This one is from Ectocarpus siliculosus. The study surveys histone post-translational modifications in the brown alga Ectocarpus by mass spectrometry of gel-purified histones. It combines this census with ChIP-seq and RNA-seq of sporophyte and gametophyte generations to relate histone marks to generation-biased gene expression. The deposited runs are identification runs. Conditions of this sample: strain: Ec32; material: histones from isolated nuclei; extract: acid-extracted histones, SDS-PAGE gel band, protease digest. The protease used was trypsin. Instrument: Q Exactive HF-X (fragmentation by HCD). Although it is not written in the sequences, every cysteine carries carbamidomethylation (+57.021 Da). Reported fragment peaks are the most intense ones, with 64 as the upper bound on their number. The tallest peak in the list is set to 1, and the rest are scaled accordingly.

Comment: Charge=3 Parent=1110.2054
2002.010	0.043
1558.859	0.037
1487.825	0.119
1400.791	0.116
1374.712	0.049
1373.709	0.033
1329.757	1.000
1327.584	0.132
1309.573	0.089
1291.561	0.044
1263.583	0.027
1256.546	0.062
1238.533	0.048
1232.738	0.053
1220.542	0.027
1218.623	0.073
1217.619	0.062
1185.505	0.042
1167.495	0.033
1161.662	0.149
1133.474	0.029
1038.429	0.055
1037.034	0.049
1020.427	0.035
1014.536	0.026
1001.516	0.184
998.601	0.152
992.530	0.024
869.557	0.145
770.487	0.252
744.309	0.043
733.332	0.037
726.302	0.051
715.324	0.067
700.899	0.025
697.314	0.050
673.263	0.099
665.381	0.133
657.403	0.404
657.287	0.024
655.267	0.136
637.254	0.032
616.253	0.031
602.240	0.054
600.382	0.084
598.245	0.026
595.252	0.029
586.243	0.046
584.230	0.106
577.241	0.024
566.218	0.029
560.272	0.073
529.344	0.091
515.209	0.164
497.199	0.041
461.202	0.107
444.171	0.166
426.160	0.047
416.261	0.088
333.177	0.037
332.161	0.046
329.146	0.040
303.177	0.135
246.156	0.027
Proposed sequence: SDVGSTSVSM[+15.9949]AFAAPSGSDASAPAYEVLGALLGAR (almost certain)
Elemental formula: C142H226N38O52S
Precursor mass error: +0.4 ppm
Intensity explained: 77%
Bond coverage: 18 of 34
Taxon: Ectocarpus siliculosus
Observed mass: 3327.594 Da
Annotated peaks:
| m/z | ion |
|---|---|
| 246.156 | y2 |
| 303.177 | y3 |
| 329.146 | internal-PSGS |
| 332.161 | internal-PAY |
| 416.261 | y4 |
| 444.171 | internal-PSGSD |
| 461.202 | internal-PAYE |
| 515.209 | internal-PSGSDA |
| 529.344 | y5 |
| 560.272 | internal-PAYEV |
| 600.382 | y6 |
| 616.253 | b7-H2O |
| 657.403 | y7 |
| 665.381 | y13(2+) |
| 700.899 | y14(2+) |
| 715.324 | b8-H2O |
| 733.332 | b8 |
| 770.487 | y8 |
| 869.557 | y9 |
| 998.601 | y10 |
| 1001.516 | y21(2+) |
| 1020.427 | b11-H2O |
| 1037.034 | y22(2+) |
| 1161.662 | y11 |
| 1167.495 | b12-H2O |
| 1185.505 | b12 |
| 1238.533 | b13-H2O |
| 1256.546 | b13 |
| 1263.583 | b14-CH4SO |
| 1309.573 | b14-H2O |
| 1327.584 | b14 |
| 1329.757 | y13 |
| 1400.791 | y14 |
| 1487.825 | y15 |
| 1558.859 | y16 |
| 2002.010 | y21 |